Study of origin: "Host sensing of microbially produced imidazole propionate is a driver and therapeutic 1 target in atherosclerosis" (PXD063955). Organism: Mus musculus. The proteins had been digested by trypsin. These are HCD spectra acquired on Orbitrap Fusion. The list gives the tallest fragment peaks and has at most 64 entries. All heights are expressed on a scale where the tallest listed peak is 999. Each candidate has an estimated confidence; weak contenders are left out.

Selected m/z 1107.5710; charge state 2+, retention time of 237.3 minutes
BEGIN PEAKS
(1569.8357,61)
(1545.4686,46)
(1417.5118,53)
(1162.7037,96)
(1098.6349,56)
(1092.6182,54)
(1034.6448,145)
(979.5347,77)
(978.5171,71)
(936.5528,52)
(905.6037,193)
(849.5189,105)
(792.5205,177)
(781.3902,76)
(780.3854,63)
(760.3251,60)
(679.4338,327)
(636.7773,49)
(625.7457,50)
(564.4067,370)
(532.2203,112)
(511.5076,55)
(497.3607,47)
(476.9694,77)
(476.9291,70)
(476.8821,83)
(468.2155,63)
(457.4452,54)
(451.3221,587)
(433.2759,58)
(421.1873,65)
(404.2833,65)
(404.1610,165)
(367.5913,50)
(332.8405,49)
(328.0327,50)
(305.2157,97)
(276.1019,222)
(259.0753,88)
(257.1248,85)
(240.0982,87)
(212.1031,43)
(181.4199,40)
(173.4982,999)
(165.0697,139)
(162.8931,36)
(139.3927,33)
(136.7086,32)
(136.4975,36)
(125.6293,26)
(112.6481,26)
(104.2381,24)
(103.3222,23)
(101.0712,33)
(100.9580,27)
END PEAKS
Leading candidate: M(+15.99)QQQLDEYQELLDIK(+304.21) 99%
Modifications: oxidation on M1 and a TMTpro tag on K15; Chemical formula: C90[13C]7H157N21[15N]2O33S; Theoretical neutral mass: 2213.1210 Da; Mass error: +2.9 ppm; Explained intensity: 48%; Source protein: Prelamin-A/C (Lmna, P48678); Position in protein: 352-366; Organism: Mus musculus; Neutral mass: 2213.127 Da
Matched peaks:
101.0712	immonium Q
212.1031	b2-CH4SO+
257.1248	int QQ
259.0753	b2-NH3+
276.1019	b2+
305.2157	intact tag
404.1610	b3+
451.3221	y1+
532.2203	b4+
564.4067	y2+
679.4338	y3+
760.3251	b6+
792.5205	y4+
905.6037	y5+
1034.6448	y6+
1162.7037	y7+
1569.8357	y10+